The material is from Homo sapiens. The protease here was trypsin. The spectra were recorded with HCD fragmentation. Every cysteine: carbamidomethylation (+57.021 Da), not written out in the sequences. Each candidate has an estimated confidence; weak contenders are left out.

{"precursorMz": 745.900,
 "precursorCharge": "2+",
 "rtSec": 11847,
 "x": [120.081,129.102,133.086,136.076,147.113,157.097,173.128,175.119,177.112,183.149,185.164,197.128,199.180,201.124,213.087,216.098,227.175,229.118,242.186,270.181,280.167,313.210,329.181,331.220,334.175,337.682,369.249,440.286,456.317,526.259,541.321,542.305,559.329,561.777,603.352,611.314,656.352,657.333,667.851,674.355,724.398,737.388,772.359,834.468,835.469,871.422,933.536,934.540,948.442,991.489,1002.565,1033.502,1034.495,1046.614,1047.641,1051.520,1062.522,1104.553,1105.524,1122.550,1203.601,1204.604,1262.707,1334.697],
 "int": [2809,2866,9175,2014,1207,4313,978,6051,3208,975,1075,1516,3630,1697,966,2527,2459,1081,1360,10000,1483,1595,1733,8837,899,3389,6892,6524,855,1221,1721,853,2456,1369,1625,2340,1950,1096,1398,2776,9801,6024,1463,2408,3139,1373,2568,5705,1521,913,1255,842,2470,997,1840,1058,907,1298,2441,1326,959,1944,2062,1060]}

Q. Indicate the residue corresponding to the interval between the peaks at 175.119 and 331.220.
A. The two peaks differ by 156.101; this matches arginine (R), residue mass 156.101.

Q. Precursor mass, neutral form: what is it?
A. It is 1489.785 Da, since (m/z − 1.00728) × 2 gives that value.

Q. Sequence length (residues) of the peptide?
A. It has 12 residues.

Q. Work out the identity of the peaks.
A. 270.181 = b2, 331.220 = y2, 369.249 = b3, 440.286 = b4, 175.119 = y1, 737.388 = parent-NH3 2+, 157.097 = b1, 129.102 = a1, 674.355 = y5, 1034.495 = y8-NH3, 559.329 = y4, 1105.524 = y9-NH3, 611.314 = y10 2+, 136.076 = imm. Y, 656.352 = y5-H2O, 541.321 = y4-H2O, 201.124 = internal DL-CO, 603.352 = b5, 313.210 = y2-H2O, 772.359 = y6-NH3, 667.851 = y11 2+, 871.422 = y7-NH3, 561.777 = y9 2+, 242.186 = a2, 1122.550 = y9, 526.259 = y8 2+, 657.333 = y5-NH3, 229.118 = internal DL, 1334.697 = y11, 1051.520 = y8, 1203.601 = y10-H2O, 334.175 = internal VAY, 542.305 = y4-NH3, 1033.502 = y8-H2O

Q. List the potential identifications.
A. [Carbamyl]-LIVAYVDDLDRR - confident, 99%